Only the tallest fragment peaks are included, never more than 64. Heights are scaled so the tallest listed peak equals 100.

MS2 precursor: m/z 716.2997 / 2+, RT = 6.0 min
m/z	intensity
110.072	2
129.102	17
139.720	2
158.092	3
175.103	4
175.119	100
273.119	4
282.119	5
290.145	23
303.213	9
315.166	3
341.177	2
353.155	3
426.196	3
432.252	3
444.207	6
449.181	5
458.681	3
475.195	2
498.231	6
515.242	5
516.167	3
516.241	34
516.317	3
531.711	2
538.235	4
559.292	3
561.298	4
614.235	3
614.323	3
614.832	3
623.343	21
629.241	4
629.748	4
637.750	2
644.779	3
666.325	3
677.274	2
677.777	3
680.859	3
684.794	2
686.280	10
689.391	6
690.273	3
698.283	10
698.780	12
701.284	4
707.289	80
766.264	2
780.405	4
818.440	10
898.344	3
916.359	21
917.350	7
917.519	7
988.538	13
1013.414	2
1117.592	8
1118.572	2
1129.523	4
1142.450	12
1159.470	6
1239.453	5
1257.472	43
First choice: SGHANAKPDPEDR and a calcium ion in place of two protons (+37.947 Da), position not fixed by the fragments (prob. 90%)
Neutral mass: 1430.585 Da
Peak assignments: y1 175.119, y2 290.145, y4 516.241, y6 766.264, b3 282.119, b4 353.155, b6 538.235, b7 666.325, b9 916.359, b9++ 458.681, b10 1013.414, b11 1142.450, b12 1257.472, b12++ 629.241, y1-NH3 158.092, y2-NH3 273.119, y4-H2O 498.231, y9-NH3++ 531.711, b9-H2O 898.344, b12-H2O 1239.453, precursor-H2O++ 707.289, immonium H 110.072, b12++ M+1 629.748

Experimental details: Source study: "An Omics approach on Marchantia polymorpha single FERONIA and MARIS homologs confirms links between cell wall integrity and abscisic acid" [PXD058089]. This one is from Marchantia polymorpha. The sample: run type: fraction series; material: thallus with rhizoids; pooled conditions: Tak-1, Tak-2, Mpfer-1, Mpmri-1; extract: strong cation exchange fractionation; fraction: SCX fraction 8. Proteolysis: trypsin. Spectra were acquired by HCD fragmentation; the instrument was Q Exactive Plus.